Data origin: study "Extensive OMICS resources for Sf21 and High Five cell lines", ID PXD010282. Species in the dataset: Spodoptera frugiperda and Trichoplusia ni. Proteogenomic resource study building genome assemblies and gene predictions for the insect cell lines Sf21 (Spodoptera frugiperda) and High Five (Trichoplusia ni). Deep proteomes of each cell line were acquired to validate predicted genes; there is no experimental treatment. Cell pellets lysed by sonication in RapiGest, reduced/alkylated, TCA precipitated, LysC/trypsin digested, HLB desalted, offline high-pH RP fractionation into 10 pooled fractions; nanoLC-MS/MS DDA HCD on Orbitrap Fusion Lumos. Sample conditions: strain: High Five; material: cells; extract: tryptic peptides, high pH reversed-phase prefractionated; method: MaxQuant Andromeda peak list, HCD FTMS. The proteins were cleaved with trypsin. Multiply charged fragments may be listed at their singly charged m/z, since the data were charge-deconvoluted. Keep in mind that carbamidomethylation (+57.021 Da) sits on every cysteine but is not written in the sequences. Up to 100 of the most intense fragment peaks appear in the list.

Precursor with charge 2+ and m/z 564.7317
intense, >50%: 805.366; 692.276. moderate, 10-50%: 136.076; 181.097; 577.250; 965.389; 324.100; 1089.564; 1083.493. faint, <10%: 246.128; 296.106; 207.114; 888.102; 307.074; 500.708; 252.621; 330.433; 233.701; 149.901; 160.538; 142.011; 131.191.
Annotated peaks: 577.250: y(4), 692.276: y(5), 805.366: y(6), 965.389: y(7), 324.100: b(2), 296.106: a(2), 136.076: imm(Y)
Best hit: YCLDCNQR
Conf.: 0.99
Formula: C44H69N15O16S2
Calculated mass: 1127.4488 Da
Bond coverage: 4 of 7
Precursor neutral mass: 1127.449 Da
Order taken from the database: C5-R8